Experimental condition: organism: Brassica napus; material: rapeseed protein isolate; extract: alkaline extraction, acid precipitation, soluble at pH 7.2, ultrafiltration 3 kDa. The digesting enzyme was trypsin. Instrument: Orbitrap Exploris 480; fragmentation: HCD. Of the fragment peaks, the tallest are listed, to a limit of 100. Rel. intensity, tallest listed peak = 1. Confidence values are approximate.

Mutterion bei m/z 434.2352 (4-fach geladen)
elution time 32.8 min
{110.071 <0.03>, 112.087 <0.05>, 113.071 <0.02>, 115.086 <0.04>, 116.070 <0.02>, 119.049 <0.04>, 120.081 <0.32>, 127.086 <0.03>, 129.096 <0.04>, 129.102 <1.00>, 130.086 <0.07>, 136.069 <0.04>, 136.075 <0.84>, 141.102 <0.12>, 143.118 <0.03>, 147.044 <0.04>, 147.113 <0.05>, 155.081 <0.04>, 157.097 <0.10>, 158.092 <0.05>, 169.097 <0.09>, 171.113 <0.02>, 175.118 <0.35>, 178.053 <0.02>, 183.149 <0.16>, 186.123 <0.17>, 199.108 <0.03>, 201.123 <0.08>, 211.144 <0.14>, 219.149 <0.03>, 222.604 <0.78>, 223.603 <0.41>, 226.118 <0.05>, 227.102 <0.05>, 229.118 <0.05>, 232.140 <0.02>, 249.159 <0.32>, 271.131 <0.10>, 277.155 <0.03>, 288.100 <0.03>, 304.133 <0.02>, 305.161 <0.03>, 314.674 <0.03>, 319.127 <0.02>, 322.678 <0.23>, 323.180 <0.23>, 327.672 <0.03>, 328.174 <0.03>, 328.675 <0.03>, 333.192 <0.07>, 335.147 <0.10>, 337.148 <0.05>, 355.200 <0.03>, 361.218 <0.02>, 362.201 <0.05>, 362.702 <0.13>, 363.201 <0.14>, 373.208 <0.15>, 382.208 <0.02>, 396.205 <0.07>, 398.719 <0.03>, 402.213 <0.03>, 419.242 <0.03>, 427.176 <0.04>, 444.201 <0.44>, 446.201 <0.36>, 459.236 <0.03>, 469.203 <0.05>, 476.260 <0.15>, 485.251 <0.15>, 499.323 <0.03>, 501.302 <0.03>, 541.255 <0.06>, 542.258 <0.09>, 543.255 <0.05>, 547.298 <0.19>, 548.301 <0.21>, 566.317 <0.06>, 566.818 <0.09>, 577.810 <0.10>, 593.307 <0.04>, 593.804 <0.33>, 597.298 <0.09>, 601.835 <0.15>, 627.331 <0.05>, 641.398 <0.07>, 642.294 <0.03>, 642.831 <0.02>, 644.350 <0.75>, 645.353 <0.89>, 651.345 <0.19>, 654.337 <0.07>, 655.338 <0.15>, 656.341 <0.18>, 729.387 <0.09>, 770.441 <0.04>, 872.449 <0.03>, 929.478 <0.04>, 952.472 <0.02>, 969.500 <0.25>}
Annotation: 147.113 is y1 +K | 373.208 is y3 +PE | 501.302 is y4 +K | 872.449 is y7 +ENQ | 969.500 is y8 +P | 485.251 is y8 2+ | 577.810 is y10 2+ +GK | 651.345 is y11 2+ +F | 729.387 is y13 2+ +GV | 277.155 is b2 +YI | 129.102 is y1-H2O | 130.086 is y1-NH3 | 355.200 is y3-H2O | 363.201 is y6-H2O 2+ | 952.472 is y8-NH3 | 642.831 is y11-NH3 2+ | 249.159 is a2 | 333.192 is FGK internal | 469.203 is PENQ internal | 597.298 is PENQK internal | 120.081 is imm. F | 136.075 is imm. Y
Proposed peptides:
1) YIGVFGKPENQKPEK (probable)
Mods: none
Chemical formula: C80H124N20O23
Error: -1.8 ppm
Bond coverage: 8 of 14
Measured neutral mass: 1732.912 Da